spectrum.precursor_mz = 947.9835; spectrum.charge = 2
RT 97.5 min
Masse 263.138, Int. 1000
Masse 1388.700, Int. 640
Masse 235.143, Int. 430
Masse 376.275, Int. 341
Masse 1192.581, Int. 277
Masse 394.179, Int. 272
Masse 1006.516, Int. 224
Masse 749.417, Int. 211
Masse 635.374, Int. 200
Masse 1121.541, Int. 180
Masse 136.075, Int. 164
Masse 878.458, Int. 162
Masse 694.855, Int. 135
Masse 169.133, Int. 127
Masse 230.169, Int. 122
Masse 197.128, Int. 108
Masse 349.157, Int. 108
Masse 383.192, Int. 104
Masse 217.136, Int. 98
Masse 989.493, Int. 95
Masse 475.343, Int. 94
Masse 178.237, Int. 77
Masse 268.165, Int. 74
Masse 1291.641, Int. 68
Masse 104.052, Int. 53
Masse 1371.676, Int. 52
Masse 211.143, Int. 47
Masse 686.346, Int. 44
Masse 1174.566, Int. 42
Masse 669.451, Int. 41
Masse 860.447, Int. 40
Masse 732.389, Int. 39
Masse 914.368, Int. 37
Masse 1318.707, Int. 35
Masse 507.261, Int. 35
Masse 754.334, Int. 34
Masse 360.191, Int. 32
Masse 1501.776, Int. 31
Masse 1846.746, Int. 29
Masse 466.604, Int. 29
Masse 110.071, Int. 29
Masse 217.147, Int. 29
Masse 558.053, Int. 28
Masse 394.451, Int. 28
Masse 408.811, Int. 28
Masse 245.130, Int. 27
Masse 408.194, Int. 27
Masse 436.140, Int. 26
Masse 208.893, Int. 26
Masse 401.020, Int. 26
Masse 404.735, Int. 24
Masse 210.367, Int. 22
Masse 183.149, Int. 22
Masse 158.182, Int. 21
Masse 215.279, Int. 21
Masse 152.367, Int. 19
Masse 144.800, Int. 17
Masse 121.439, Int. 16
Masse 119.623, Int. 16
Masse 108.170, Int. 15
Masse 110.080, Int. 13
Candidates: {"YVMLPVADQENC[+57.0215]VK[+229.1629]": "99%"}
Modifications: carbamidomethylation on C12 and a TMT 6/10/11-plex tag on K14
Chemical formula: C80[13C]4H136N19[15N]O25S2
Monoisotopic mass: 1893.9531 Da
Bond coverage: 12 of 13
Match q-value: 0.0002
Ions assigned: {"M immonium": 104.052, "Y immonium": 136.075, "int. PV-CO": 169.133, "int. LP-CO": 183.149, "int. PV": 197.128, "int. LP": 211.143, "intact tag": 230.169, "a2": 235.143, "b2-H2O": 245.130, "b2": 263.138, "int. PVA": 268.165, "y1": 376.275, "int. PVAD": 383.192, "b3": 394.179, "y2": 475.343, "b4": 507.261, "y3": 635.374, "y10-NH3++": 686.346, "y10++": 694.855, "y4-NH3": 732.389, "y4": 749.417, "y5-H2O": 860.447, "y5": 878.458, "y6-NH3": 989.493, "y6": 1006.516, "y7": 1121.541, "y8-H2O": 1174.566, "y8": 1192.581, "y9": 1291.641, "y10-NH3": 1371.676, "y10": 1388.700, "y11": 1501.776}

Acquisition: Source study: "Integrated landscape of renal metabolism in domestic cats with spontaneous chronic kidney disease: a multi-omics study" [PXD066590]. Sampled organism(s): Felis catus. Experimental condition: material: kidney cortex. Proteins were proteolysed with trypsin. Spectrometer: Orbitrap Fusion Lumos.